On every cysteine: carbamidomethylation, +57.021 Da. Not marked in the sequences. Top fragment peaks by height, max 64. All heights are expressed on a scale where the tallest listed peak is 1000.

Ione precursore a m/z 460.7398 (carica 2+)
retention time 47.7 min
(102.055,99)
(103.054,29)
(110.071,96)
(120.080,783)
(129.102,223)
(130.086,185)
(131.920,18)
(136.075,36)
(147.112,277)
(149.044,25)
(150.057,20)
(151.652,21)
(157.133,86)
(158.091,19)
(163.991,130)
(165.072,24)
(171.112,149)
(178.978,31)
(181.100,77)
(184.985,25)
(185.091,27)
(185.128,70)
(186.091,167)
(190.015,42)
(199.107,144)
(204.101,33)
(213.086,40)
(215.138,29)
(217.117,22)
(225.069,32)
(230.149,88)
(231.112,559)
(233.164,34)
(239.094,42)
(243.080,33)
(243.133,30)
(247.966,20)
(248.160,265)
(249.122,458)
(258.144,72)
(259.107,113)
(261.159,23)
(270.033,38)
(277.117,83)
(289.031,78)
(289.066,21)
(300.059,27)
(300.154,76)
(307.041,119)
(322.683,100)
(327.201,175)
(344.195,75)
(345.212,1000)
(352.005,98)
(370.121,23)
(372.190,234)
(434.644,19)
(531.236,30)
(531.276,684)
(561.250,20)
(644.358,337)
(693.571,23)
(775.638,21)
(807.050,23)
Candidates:
- EFLADPTK (0.99)
PTMs: none; Monoisotopic mass: 919.4651 Da; Bond coverage: 5 of 7; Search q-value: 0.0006; Measured neutral mass: 919.465 Da
Ion assignments: a1 = 102.055, immonium F = 120.080, y1-H2O = 129.102, y1-NH3 = 130.086, y1 = 147.112, int(LA-CO) = 157.133, int(PT-CO) = 171.112, int(DP-CO) = 185.091, int(LA) = 185.128, int(PT) = 199.107, int(DP) = 213.086, y2-H2O = 230.149, int(FL-CO) = 233.164, y2 = 248.160, a2 = 249.122, b2-H2O = 259.107, int(FL) = 261.159, b2 = 277.117, int(LAD) = 300.154, y6^2+ = 322.683, y3-H2O = 327.201, y3 = 345.212, b3-H2O = 372.190, y5 = 531.276, y6 = 644.358

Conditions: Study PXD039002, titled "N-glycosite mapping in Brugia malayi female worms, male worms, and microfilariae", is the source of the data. Sample source (organism): Brugia malayi. Sample details: material: whole worms; time: adult female; treatment: PNGase F deglycosylation in 18O water; extract: total tryptic peptides (no enrichment). For digestion, trypsin was used. The fragmentation method was HCD, and the measurements were made on Q Exactive.